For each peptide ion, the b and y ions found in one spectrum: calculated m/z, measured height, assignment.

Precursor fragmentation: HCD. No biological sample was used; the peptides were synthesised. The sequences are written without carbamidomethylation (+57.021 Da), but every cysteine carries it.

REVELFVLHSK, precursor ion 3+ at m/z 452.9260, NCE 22
147.113 2 y1
234.145 8 y2
242.648 6 y4++
257.635 4 b4++
292.182 18 y5++
314.177 4 b5++
365.716 31 y6++
371.204 18 y3
385.219 11 b3
387.711 8 b6++
422.258 10 y7++
437.245 7 b7++
484.288 62 y4
514.262 73 b4
562.317 8 b9++
583.356 72 y5
605.833 3 b10++
627.346 100 b5
730.425 47 y6
774.414 51 b6
843.509 5 y7
873.483 10 b7
986.567 4 b8

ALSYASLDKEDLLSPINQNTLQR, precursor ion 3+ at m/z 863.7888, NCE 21
542.299 100 y9++
585.815 40 y10++
597.288 10 b11++
653.830 10 b12++
710.372 10 b13++
753.888 10 b14++
873.454 20 y7
1083.591 50 y9
1170.623 20 y10
1306.652 10 b12
1506.769 20 b14

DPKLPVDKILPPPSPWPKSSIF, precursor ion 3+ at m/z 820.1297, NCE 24
166.086 5 y1
213.087 1 b2
279.170 1 y2
341.182 6 b3
454.266 19 b4
481.261 3 y8++
503.800 6 b9++
560.342 15 b10++
573.303 2 y10++
608.869 12 b11++
621.830 9 y11++
650.387 2 b6
657.395 6 b12++
670.356 100 y12++
678.382 6 y6
705.921 1 b13++
726.898 4 y13++
749.437 9 b14++
891.003 3 b16++
961.514 6 y8
1003.062 38 y18++
1003.577 34 b18++
1006.593 3 b9
1059.604 11 y19++
1119.677 22 b10
1145.599 7 y10
1242.652 9 y11
1339.704 10 y12

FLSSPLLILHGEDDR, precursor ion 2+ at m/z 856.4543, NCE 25
175.119 24 y1
261.160 31 b2
290.146 47 y2
348.192 5 b3
405.173 4 y3
435.224 4 b4
591.237 42 y5
639.346 99 y11++
645.361 5 b6
682.862 49 y12++
726.378 100 y13++
728.296 56 y6
758.445 5 b7
782.920 16 y14++
841.380 66 y7
871.529 20 b8
954.464 58 y8
984.613 10 b9
1067.548 24 y9
1121.672 27 b10
1277.685 68 y11
1364.717 10 y12
1422.763 31 b13
1451.749 35 y13
1537.790 14 b14

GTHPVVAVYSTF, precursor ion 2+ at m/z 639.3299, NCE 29
159.076 2 b2
166.086 44 y1
267.134 72 y2
296.135 19 b3
331.685 3 b7++
354.166 9 y3
381.219 14 b8++
393.188 1 b4
462.751 7 b9++
492.257 9 b5
506.267 4 b10++
517.229 5 y4
591.325 19 b6
662.362 44 b7
761.430 100 b8
924.494 46 b9
1011.526 22 b10
1112.573 4 b11

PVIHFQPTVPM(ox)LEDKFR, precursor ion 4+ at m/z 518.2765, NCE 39
175.119 36 y1
197.128 33 b2
224.139 8 b4++
225.645 3 y3++
283.158 3 y4++
297.674 5 b5++
310.213 11 b3
322.187 15 y2
361.703 27 b6++
404.222 5 y6++
410.229 3 b7++
447.271 44 b4
450.282 64 y3
460.753 8 b8++
477.739 8 y7++
510.287 6 b9++
526.266 100 y8++
565.309 41 y4
575.800 6 y9++
594.340 23 b5
688.873 5 b12++
694.352 40 y5
722.398 29 b6
807.436 55 y6
819.451 3 b7
920.499 4 b8
954.471 11 y7
1019.567 5 b9
1051.524 42 y8

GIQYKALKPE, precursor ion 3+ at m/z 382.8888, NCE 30
148.060 2 y1
171.113 11 b2
245.113 100 y2
299.171 2 b3
343.216 7 y6++
373.208 16 y3
424.747 6 y7++
486.292 7 y4
488.777 7 y8++
545.319 2 y9++
557.329 18 y5
685.424 12 y6
848.488 1 y7

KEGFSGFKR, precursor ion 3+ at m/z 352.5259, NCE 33
175.119 50 y1
225.645 5 y3++
254.156 8 y4++
258.145 2 b2
297.672 21 y5++
303.214 32 y2
315.166 3 b3
371.206 8 y6++
399.716 10 y7++
450.282 25 y3
462.235 3 b4
464.238 3 y8++
507.304 62 y4
594.336 100 y5
741.404 11 y6
798.426 11 y7

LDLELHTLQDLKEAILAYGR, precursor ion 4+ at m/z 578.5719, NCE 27
175.119 5 y1
229.118 47 b2
232.140 7 y2
233.624 7 y4++
290.166 12 y5++
342.202 5 b3
395.204 36 y3
466.241 63 y4
567.338 21 y10++
576.653 7 y15+++
579.325 96 y5
589.806 4 b10++
614.348 14 y16+++
624.851 4 y11++
657.362 17 y17+++
688.880 11 y12++
695.056 93 y18+++
721.388 5 b6
733.399 100 y19+++
745.422 9 y13++
763.446 9 y7
795.946 20 y14++
810.436 36 b14++
822.436 5 b7
864.476 13 y15++
866.978 22 b15++
892.489 12 y8
921.018 5 y16++
923.520 5 b16++
985.539 5 y17++
1178.605 7 b10
1291.689 8 b11

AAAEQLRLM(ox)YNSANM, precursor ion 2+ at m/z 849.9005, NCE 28
143.081 17 b2
150.058 8 y1
214.119 19 b3
264.101 100 y2
335.138 13 y3
343.161 17 b4
422.170 11 y4
471.220 16 b5
500.766 8 b9++
536.213 6 y5
582.298 13 b10++
584.304 15 b6
639.319 31 b11++
682.835 52 b12++
699.277 9 y6
718.354 12 b13++
740.405 41 b7
775.375 9 b14++
853.489 29 b8
1000.524 76 b9
1115.497 18 y9
1163.588 41 b10
1228.581 11 y10
1277.631 34 b11
1356.640 9 y11
1364.663 20 b12
1435.700 57 b13

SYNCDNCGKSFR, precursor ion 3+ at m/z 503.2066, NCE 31
175.119 11 y1
251.103 17 b2
297.672 1 y5++
322.187 6 y2
377.687 5 y6++
409.219 32 y3
434.708 17 y7++
492.222 18 y8++
537.314 4 y4
572.237 61 y9++
594.336 16 y5
629.259 100 y10++
710.790 5 y11++
754.366 9 y6
868.409 13 y7
983.436 17 y8
1143.467 1 y9

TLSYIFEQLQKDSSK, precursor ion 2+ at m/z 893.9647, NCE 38
147.113 15 y1
215.139 100 b2
234.145 14 y2
302.171 54 b3
321.177 28 y3
436.204 32 y4
465.234 10 b4
467.254 3 y8++
564.299 55 y5
578.318 5 b5
605.309 8 y10++
661.851 3 y11++
692.357 29 y6
743.383 2 y12++
805.441 29 y7
843.441 2 y14++
854.429 2 b7
933.500 14 y8
1062.543 28 y9
1209.611 45 y10
1322.695 14 y11
1485.758 4 y12
1572.790 7 y13